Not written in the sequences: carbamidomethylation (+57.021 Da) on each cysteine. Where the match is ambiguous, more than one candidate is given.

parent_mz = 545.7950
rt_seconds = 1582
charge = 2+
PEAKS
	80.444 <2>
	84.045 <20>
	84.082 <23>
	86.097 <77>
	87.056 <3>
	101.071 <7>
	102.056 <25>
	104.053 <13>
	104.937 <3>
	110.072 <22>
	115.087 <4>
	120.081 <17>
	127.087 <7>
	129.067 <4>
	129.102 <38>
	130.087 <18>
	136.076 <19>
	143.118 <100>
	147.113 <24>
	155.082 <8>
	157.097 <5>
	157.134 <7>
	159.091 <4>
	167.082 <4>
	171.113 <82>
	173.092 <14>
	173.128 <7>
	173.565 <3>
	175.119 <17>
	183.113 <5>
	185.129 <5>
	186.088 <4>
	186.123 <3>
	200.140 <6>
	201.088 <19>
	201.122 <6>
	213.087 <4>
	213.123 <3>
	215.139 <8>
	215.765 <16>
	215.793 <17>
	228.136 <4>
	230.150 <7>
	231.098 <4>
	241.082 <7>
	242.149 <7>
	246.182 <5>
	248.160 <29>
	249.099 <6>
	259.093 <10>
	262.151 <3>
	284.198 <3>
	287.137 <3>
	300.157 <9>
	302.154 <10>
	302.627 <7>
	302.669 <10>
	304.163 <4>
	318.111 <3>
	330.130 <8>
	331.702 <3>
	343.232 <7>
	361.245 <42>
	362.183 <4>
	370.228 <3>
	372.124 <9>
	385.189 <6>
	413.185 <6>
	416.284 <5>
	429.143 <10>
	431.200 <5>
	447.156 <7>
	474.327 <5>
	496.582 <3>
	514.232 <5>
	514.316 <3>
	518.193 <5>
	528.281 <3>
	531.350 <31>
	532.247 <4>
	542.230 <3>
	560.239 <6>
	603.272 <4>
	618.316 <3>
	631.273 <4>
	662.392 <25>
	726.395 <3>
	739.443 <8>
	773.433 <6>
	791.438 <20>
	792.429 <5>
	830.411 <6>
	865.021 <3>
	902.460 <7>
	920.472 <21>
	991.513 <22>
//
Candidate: VAEEMGILTK
Confidence: 0.99
Modifications: none
Chemical formula: C47H83N11O16S
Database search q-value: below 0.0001
Species: Echinococcus multilocularis
Observed mass: 1089.575 Da
Order taken from the database: none
Labelled peaks: immonium E-H2O at 84.045, immonium K-NH3 at 84.082, immonium L/I at 86.097, immonium E at 102.056, immonium M at 104.053, y1-H2O at 129.102, y1-NH3 at 130.087, a2 at 143.118, y1 at 147.113, b2 at 171.113, internal AE-CO at 173.092, internal AE at 201.088, internal LT at 215.139, y2-H2O at 230.150, internal EE-CO at 231.098, internal EE-H2O at 241.082, y2 at 248.160, internal EE at 259.093, internal GIL at 284.198, b3 at 300.157, internal MGI at 302.154, internal EMG at 318.111, internal AEE at 330.130, y6 2+ at 331.702, y3-H2O at 343.232, y3 at 361.245, internal EEMG at 447.156, y4 at 474.327, y5 at 531.350, a5 at 532.247, b5-H2O at 542.230, b5 at 560.239, y6 at 662.392, y7 at 791.438, y8-H2O at 902.460, y8 at 920.472, y9 at 991.513

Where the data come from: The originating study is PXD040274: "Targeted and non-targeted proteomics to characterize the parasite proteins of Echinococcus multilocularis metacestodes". Derived from Echinococcus multilocularis. The sample: material: metacestode vesicle tissue; method: nanoLC C18, Q Exactive, data-dependent label-free. The protease here was trypsin. The technique used to fragment the peptides was HCD.